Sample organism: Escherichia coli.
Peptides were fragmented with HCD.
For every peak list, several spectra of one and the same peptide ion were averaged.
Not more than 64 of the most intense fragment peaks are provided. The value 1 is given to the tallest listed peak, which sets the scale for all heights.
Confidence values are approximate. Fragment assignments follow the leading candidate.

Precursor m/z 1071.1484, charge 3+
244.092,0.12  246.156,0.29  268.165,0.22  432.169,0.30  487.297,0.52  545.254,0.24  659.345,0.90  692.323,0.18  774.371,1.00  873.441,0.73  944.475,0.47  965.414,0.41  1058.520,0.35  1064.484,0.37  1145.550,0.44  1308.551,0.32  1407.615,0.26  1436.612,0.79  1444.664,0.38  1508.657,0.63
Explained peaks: 246.156 (y2 +AR), 487.297 (y4 +LQ), 659.345 (y6 +GD), 774.371 (y7 +D), 873.441 (y8 +V), 944.475 (y9 +A), 1058.520 (y10 +N), 1145.550 (y11 +S), 1407.615 (y13 +DM(+15.99)), 1508.657 (y14 +T), 432.169 (b3 +YMH), 545.254 (b4 +L), 692.323 (b5 +F), 965.414 (b8 +SGE), 1064.484 (b9 +V), 1308.551 (b11 +ED), 1436.612 (b12 +Q), 1444.664 (y14-CH4SO), 244.092 (int DQ), 268.165 (int PAV)
Plausible peptides: {"YMHLFSGEVEDQPAVTDM(+15.99)SNAVDGDLQAR": "99%"}
Elemental formula: C135H207N37O50S2 | Calculated monoisotopic mass: 3210.4234 Da | Backbone bonds with an ion: 17 of 28 | Protein's organism: Escherichia coli